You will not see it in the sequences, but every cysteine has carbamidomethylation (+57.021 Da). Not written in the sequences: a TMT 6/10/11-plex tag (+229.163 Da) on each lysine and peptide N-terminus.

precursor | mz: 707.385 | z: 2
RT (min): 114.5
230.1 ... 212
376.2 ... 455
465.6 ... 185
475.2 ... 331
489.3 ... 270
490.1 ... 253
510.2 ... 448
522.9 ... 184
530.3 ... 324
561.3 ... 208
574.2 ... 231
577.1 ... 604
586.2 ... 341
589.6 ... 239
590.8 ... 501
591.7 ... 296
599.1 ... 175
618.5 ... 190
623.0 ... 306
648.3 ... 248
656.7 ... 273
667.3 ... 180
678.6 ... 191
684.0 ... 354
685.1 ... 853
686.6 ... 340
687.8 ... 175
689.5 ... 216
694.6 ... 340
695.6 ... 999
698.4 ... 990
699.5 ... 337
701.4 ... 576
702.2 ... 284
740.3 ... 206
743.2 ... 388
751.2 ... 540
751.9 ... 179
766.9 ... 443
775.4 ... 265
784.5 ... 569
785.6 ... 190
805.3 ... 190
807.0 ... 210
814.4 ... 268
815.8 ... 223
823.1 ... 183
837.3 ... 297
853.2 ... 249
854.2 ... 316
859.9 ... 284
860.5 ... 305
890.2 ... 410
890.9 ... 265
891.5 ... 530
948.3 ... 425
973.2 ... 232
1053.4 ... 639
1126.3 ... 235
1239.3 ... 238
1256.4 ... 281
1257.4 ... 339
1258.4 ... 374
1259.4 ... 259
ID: MSEYITTALR - 0.98
Chemical formula: C59[13C]4H105N14[15N]O19S; Calculated monoisotopic mass: 1412.7536 Da; Cleavages seen: 4 of 9; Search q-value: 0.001; Order taken from the database: S2-E3, T6-R10
Annotated peaks: [(561.3, "y5+"), (837.3, "y7+"), (1053.4, "y9+"), (577.1, "b3+"), (740.3, "b4+"), (698.4, "parent-H2O++")]

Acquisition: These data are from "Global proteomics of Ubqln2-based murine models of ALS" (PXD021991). The study's record names Homo sapiens and Mus musculus. Conditions of this sample: material: hippocampus; tmt channels: Ubqln2 knockout and wild type littermates mixed; method: TMT10-plex SPS-MS3, Orbitrap Fusion; fraction: 12. Cleavage enzyme: trypsin. Fragmentation: CID. Low-resolution MS/MS; allow 0.5 m/z on fragment masses.